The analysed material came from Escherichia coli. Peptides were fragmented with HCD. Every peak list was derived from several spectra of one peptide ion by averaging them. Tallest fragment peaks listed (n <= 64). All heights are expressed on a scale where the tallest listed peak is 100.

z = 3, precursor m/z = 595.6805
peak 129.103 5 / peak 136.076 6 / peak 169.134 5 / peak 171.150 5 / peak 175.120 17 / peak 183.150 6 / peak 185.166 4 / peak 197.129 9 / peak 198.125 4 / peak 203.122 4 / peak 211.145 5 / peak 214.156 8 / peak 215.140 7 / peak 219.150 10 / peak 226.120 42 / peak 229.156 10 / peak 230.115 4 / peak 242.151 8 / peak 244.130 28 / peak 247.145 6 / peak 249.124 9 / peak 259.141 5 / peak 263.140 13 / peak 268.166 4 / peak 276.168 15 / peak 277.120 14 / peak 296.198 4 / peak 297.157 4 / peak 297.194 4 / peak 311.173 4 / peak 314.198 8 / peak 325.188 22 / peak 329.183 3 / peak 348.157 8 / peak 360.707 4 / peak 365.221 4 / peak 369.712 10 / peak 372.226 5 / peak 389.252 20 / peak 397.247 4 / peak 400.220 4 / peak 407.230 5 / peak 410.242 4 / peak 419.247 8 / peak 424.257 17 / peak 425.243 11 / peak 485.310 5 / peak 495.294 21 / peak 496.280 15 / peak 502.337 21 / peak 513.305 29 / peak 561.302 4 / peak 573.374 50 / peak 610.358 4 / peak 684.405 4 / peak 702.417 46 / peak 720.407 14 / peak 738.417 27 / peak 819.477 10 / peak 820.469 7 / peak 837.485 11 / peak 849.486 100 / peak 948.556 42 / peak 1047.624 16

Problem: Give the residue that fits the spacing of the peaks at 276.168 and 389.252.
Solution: It works out to 113.084, which fits leucine or isoleucine (L/I) (residue mass 113.084).

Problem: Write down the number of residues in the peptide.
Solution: 16 residues long.

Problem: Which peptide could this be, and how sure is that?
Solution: QLSLAPQVVFEAILTR, 0.99

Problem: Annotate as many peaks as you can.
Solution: 175.120 y1, 197.129 internal-LT-H2O, 198.125 internal-PQ-CO, 214.156 a2, 215.140 internal-LT, 219.150 internal-VF-CO, 226.120 internal-PQ, 242.151 b2, 247.145 internal-VF, 249.124 internal-FE-CO, 259.141 y2-NH3, 276.168 y2, 277.120 internal-FE, 297.157 internal-APQ, 311.173 b3-H2O, 325.188 internal-PQV, 329.183 b3, 348.157 internal-FEA, 372.226 y3-NH3, 389.252 y3, 410.242 internal-LAPQ, 424.257 b4-H2O, 425.243 y7++, 485.310 y4-NH3, 495.294 b5-H2O, 496.280 b5-NH3, 502.337 y4, 513.305 b5, 573.374 y5, 610.358 b6, 684.405 y6-H2O, 702.417 y6, 720.407 b7-H2O, 738.417 b7, 819.477 b8-H2O, 820.469 b8-H2O M+1, 837.485 b8, 849.486 y7, 948.556 y8, 1047.624 y9

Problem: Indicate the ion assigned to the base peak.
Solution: That's y7 at m/z 849.486, in other words the last 7 residues (FEAILTR), charge 1+.